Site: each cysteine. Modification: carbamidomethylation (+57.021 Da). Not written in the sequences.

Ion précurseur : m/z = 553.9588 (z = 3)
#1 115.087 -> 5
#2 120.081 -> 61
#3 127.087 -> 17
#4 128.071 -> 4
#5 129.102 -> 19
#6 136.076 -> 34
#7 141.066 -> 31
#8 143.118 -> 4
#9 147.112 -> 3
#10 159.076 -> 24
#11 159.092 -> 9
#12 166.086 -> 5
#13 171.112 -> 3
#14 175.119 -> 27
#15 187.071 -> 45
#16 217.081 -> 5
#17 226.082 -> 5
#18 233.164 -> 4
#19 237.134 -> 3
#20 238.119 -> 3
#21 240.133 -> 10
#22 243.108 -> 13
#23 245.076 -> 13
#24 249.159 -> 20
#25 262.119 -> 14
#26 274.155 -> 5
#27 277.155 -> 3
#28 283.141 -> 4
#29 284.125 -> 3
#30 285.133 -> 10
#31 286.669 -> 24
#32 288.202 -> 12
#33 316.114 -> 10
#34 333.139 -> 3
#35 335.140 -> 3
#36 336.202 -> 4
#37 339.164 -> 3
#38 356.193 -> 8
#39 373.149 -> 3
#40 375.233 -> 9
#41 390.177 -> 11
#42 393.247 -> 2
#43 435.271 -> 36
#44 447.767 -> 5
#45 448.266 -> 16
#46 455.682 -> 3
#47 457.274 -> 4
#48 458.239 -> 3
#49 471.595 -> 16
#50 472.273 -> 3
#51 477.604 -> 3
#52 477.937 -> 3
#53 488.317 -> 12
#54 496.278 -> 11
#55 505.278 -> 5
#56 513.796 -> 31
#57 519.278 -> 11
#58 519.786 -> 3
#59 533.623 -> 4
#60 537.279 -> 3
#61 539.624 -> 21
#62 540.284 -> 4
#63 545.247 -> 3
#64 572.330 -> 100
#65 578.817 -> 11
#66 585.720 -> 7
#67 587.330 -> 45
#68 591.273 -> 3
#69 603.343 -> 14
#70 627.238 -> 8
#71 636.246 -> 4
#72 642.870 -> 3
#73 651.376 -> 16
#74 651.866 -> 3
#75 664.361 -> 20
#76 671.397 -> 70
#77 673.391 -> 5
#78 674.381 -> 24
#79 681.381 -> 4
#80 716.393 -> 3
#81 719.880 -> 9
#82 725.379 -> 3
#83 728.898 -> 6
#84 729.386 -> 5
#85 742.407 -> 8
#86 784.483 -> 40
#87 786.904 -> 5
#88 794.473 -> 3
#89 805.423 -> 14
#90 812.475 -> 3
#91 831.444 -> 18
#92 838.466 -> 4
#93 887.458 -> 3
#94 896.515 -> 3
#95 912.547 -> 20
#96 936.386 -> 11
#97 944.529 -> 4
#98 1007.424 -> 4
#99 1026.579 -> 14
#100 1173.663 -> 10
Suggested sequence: (+43.01)-ADEKFNQLVHFLR
Estimated probability: 0.98
Elemental formula: C75H114N22O21 | Theoretical neutral mass: 1658.8529 Da | Share of listed intensity explained: 50% | Bonds covered: 11 of 12 | Taxon: Homo sapiens | Neutral mass: 1658.855 Da | Order not fixed by the main ion series: A1-D2
Fragment assignments: y(4) (572.330), y(5) (671.397), immonium F (120.081), y(9)(2+) (587.330), y(6) (784.483), y(3) (435.271), y(8)(2+) (513.796), y(1) (175.119), y(4)(2+) (286.669), y(7) (912.547), y(7)-17(2+) (448.266), y(10)(2+) (651.376), y(8) (1026.579), FN internal (262.119), NQ internal (243.108), DE internal (245.076), y(2) (288.202), y(9)-17(2+) (578.817), FNQ internal (390.177), HF internal (285.133), NQL internal (356.193), DE-28 internal (217.081), y(8)-17(2+) (505.278), y(5)(2+) (336.202), y(11)(3+) isotope (477.937), y(11)(3+) (477.604), y(10)-17(2+) (642.870), VH internal (237.134)

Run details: Organism(s): Homo sapiens. Experimental condition: strain: LoVo. Protein cleavage by trypsin. Fragmentation used: HCD.